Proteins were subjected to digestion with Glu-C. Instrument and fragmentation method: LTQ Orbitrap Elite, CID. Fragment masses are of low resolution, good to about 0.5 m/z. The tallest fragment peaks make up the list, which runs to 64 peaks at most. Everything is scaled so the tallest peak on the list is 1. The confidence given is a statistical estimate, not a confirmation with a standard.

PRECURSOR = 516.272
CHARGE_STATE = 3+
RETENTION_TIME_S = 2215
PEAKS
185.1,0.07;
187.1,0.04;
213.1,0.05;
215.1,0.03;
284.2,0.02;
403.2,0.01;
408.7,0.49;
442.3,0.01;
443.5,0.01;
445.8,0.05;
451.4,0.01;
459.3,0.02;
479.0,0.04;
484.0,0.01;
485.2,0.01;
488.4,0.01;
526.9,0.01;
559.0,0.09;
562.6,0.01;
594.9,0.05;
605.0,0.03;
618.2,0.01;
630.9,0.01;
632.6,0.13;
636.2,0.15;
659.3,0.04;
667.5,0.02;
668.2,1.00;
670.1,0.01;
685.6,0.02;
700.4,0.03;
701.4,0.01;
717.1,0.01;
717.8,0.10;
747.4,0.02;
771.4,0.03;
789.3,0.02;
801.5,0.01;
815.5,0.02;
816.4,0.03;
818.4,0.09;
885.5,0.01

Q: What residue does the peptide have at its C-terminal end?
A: E (glutamate).

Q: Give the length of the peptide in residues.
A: Number of residues: 13.

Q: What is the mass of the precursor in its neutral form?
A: Take the m/z, subtract 1.00728, multiply what remains by 3, and you get 1545.794 Da.

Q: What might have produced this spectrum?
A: IVAFAQKHM[Oxidation]QTKE - strong

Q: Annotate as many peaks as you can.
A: y6 at 789.3 | y9 2+ at 559.0 | y10 2+ at 632.6 | y11 2+ at 668.2 | y11 3+ at 445.8 | y12 2+ at 717.8 | b2 at 213.1 | b11 2+ at 636.2 | b12 2+ at 700.4 | y6-H2O at 771.4 | a2 at 185.1